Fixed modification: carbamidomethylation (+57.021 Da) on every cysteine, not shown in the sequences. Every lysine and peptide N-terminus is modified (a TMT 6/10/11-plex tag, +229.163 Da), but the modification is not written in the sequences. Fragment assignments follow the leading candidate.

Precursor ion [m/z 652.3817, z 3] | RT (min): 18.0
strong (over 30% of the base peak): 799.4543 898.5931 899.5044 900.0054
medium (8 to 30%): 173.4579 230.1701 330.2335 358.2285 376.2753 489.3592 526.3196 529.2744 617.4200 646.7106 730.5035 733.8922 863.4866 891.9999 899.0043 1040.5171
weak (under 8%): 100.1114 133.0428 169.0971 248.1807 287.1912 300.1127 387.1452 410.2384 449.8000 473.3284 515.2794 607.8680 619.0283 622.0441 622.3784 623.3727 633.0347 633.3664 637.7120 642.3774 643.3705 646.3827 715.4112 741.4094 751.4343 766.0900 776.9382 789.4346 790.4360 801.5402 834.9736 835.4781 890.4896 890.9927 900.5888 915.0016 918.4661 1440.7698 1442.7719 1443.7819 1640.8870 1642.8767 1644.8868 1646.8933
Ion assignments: y1 = 376.2753; y2 = 489.3592; y3 = 617.4200; y4 = 730.5035; y5 = 801.5402; y6 = 898.5931; y6^2+ = 449.8000; y8^2+ = 607.8680; y10^2+ = 715.4112; y12^2+ = 799.4543; y13^2+ = 834.9736; b1 = 287.1912; b2 = 358.2285; b4 = 526.3196; b6 = 741.4094; b8^2+ = 529.2744; b12^2+ = 733.8922; b13^2+ = 790.4360; y9-H2O^2+ = 642.3774; b8-NH3 = 1040.5171; a2 = 330.2335; precursor-H2O^3+ = 646.3827; precursor-NH3^3+ = 646.7106; int AP = 169.0971; int PALQ = 410.2384; immonium C(cam) = 133.0428; tag ion = 230.1701; y13^2+ 13C = 835.4781
Candidates, best first:
  GAPAQSCRPALQIK - high
PTMs: only the fixed ones
Formula: C79[13C]8H149N23[15N]2O23S
Precursor error: +2.3 ppm
Intensity explained: 47%
Source protein: Stabilizer of axonemal microtubules 1 (SAXO1, Q8IYX7)
Position in protein: 316-329
Taxon: Homo sapiens

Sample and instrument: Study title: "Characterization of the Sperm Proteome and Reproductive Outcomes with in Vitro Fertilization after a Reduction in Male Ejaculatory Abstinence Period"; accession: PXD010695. Material from Homo sapiens was analysed. Experimental condition: material: sperm from semen; clinical group: normal. Protein digestion was performed with trypsin. How were the spectra acquired? On Orbitrap Fusion, using HCD.